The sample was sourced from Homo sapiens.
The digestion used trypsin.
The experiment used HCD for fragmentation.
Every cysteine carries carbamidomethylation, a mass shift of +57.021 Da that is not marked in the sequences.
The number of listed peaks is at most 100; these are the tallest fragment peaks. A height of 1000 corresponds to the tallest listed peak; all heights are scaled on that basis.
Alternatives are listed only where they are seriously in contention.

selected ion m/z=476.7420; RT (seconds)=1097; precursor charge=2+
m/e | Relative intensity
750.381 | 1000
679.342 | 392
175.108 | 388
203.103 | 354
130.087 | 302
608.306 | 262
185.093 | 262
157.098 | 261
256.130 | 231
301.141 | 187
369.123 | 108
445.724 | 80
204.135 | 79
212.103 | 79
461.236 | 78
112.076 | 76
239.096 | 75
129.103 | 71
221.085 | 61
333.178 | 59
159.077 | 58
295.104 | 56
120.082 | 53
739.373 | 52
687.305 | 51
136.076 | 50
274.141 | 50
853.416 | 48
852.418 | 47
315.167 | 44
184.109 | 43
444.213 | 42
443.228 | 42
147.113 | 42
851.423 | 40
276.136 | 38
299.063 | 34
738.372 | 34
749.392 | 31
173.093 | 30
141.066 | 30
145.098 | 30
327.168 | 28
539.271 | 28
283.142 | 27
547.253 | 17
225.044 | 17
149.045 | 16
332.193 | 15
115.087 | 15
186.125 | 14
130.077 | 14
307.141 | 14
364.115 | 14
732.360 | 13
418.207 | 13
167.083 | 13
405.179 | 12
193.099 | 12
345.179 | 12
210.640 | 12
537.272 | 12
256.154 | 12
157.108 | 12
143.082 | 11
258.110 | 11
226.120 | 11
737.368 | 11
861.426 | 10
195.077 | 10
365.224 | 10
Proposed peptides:
* TTAAFQQ(deam)GK - 85%
* TTAAFQ(deam)QGK - 10%
PTMs: deamidation on Q7
Theoretical neutral mass: 951.4662 Da
Observed mass: 951.469 Da
Order not shown by the fragments: none
Annotated peaks (top candidate):
- y1, 147.113
- y2, 204.135
- y3, 333.178
- y4, 461.236
- y5, 608.306
- y6, 679.342
- y7, 750.381
- y8, 851.423
- b2, 203.103
- b3, 274.141
- b4, 345.179
- y1-H2O, 129.103
- y1-NH3, 130.087
- y2-H2O, 186.125
- y3-H2O, 315.167
- y4-H2O, 443.228
- y4-NH3, 444.213
- b2-H2O, 185.093
- b3-H2O, 256.130
- b4-H2O, 327.168
- a2, 175.108
- AA-CO internal, 115.087
- AA internal, 143.082
- TA-CO internal, 145.098
- TA internal, 173.093
- QQ(deam) internal, 258.110
- FQ internal, 276.136
- FQQ(deam) internal, 405.179
- AAFQ internal, 418.207
- immonium F, 120.082